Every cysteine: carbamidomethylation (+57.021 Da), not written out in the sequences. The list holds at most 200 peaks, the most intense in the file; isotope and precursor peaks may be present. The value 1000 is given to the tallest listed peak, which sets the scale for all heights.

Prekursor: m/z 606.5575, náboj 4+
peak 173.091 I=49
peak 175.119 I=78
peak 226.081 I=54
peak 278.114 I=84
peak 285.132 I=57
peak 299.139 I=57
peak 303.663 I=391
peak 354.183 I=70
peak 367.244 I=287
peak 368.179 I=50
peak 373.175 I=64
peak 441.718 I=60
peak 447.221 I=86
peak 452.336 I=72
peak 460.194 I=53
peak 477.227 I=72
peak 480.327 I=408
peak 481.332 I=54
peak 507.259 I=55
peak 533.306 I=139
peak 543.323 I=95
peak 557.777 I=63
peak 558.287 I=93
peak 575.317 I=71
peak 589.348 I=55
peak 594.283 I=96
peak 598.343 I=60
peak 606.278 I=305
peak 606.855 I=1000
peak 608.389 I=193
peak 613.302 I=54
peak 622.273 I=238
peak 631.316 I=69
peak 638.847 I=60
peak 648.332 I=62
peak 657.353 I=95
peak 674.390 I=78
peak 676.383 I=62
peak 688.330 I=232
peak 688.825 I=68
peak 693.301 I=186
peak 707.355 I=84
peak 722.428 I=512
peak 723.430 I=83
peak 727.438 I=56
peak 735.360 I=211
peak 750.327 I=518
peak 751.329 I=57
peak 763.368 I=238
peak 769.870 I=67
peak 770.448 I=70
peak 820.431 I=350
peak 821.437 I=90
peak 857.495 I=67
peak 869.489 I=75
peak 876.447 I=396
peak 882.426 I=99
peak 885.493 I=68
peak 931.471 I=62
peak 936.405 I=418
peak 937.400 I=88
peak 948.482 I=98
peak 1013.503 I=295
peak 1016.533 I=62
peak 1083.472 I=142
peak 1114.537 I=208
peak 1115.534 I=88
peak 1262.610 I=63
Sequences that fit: {"RPLIQNYYNFTHIDDEKTR": "99%"}
Mods: none | Molecular formula: C108H163N31O33 | Calculated mass: 2422.2030 Da | Intensity explained: 39% | Bonds covered: 14 of 18 | Protein match: U32 family peptidase (IGS65_004265, A0AAX1K5F0) | Organism: Streptococcus mutans | Neutral mass: 2422.201 Da
Assigned peaks: y1 (175.119) | int NY (278.114) | b3 (367.244) | y6-H2O++ (373.175) | a4 (452.336) | b4 (480.327) | b4 isotope (481.332) | y8++ (507.259) | y4 (533.306) | y9++ (557.777) | b5 (608.389) | y10++ (631.316) | y5 (648.332) | y11++ (688.330) | y11++ isotope (688.825) | b6 (722.428) | b6 isotope (723.430) | y6 (763.368) | y12++ (769.870) | a7 (857.495) | y7 (876.447) | b7 (885.493) | y8 (1013.503) | y9 (1114.537) | y9 isotope (1115.534)
Another precursor seems to contribute: AEHFHLFWGSESQDK, 3+, precursor 606.61. Ions: y4 (477.227) | y5 (606.278) | b5 (622.273) | b6 (735.360) | y7 (750.327) | b7 (882.426) | y8 (936.405) | y9 (1083.472)

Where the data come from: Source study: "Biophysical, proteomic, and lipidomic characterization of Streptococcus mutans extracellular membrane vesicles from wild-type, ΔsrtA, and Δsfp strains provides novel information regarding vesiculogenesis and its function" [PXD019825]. Organism(s): Streptococcus mutans serotype C. Recorded for this sample: material: cytoplasmic membrane; medium: Terleckyj defined medium; genotype: wild type. Proteolytic enzyme: trypsin. Mass spectrometer used: Q Exactive HF.